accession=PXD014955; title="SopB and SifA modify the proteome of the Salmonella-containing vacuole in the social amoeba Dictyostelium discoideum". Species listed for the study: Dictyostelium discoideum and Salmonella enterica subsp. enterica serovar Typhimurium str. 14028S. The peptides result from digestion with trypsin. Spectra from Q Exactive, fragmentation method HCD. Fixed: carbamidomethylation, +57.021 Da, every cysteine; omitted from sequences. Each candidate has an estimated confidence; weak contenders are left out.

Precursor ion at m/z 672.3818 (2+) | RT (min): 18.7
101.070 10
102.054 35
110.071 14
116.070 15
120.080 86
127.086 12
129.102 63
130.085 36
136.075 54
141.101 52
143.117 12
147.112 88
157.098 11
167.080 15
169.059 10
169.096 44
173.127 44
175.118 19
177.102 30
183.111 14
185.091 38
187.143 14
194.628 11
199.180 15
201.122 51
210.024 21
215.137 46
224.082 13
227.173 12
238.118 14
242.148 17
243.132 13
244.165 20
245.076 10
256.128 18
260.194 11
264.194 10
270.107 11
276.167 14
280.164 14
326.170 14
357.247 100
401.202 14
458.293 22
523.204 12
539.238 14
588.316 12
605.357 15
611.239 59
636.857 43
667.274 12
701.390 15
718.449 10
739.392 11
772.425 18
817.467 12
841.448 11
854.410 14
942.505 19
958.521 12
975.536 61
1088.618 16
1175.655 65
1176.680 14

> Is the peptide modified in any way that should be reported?
No, none to report.

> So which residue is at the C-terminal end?
K (lysine).

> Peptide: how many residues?
Residue count: 12.

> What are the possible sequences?
APSIEQLFTPIK
Confidence: very high

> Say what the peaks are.
147.112 = y1, 260.194 = y2, 357.247 = y3, 458.293 = y4, 605.357 = y5, 718.449 = y6, 975.536 = y8, 1088.618 = y9, 1175.655 = y10, 636.857 = y11^2+, 169.096 = b2, 256.128 = b3, 739.392 = b7, 129.102 = y1-18, 130.085 = y1-17, 958.521 = y8-17, 238.118 = b3-18, 141.101 = a2, 167.080 = internal-PS-18, 173.127 = internal-SI-28, 183.111 = internal-SI-18, 185.091 = internal-PS, 201.122 = internal-SI, 215.137 = internal-IE-28, 242.148 = internal-QL, 243.132 = internal-IE, 101.070 = imm Q, 102.054 = imm E, 120.080 = imm F

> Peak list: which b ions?
b2, b3 and b7.